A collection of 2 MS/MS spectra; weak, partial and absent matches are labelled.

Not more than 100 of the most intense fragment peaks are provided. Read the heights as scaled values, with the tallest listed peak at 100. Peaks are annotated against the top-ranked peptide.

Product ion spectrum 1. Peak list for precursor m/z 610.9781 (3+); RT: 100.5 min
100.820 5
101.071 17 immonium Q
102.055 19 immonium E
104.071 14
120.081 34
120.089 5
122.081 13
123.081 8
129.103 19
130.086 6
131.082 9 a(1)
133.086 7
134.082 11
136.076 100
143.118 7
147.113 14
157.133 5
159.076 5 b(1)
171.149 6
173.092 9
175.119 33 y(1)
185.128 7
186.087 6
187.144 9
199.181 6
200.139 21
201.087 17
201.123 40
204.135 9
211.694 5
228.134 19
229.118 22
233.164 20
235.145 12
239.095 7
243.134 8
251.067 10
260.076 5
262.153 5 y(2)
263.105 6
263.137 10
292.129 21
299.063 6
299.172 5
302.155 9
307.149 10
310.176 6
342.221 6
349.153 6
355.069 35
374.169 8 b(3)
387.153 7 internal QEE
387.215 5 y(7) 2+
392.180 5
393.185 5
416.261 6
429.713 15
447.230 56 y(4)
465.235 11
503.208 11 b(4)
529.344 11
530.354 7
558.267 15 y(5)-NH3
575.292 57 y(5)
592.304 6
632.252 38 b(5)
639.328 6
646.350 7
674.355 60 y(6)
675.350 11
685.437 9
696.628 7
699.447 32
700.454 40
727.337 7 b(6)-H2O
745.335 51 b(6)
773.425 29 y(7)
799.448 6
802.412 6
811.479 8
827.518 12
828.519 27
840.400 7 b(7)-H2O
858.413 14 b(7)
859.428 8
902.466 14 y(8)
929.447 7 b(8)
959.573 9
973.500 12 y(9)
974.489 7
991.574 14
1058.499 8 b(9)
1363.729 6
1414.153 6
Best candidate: (+57.02)-TSQEELLAEVVQGQSR
Assignment confidence: likely
Competing matches: TSQE(+57.02)ELLAEVVQGQSR - long shot

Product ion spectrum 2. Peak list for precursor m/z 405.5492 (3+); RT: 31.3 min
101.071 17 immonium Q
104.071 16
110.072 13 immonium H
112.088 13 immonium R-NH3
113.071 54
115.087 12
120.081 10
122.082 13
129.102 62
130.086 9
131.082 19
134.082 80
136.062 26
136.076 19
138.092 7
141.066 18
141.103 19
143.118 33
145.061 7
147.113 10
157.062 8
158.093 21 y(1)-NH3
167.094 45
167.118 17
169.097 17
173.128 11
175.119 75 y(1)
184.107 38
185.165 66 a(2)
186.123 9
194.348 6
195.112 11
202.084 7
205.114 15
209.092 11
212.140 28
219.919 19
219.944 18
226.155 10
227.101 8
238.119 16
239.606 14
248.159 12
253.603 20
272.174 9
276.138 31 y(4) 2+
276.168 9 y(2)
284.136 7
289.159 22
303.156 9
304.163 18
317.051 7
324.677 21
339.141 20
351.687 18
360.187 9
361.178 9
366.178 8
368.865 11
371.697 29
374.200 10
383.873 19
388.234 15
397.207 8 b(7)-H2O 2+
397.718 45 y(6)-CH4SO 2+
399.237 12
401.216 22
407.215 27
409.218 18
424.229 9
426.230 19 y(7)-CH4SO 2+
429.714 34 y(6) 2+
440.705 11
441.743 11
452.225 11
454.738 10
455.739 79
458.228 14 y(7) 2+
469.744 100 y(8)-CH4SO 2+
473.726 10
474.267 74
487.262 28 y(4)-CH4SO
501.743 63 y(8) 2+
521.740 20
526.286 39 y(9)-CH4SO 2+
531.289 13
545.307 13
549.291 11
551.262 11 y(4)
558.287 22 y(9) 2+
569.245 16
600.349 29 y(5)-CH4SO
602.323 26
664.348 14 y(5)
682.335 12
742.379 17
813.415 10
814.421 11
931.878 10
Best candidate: VLSGH(+57.02)LM(+15.99)QTR
Assignment confidence: very likely
Modifications: carbamidomethylation on H5 and oxidation on M7; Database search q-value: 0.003

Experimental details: The sample was sourced from Homo sapiens. Sample conditions: material: CD4+ T helper cells (TH0 culture); treatment: UV crosslinking; extract: oligo-dT RNA interactome capture eluate, RNase treated. Enzyme: trypsin. Fragment spectra were generated by HCD and measured on Q Exactive HF.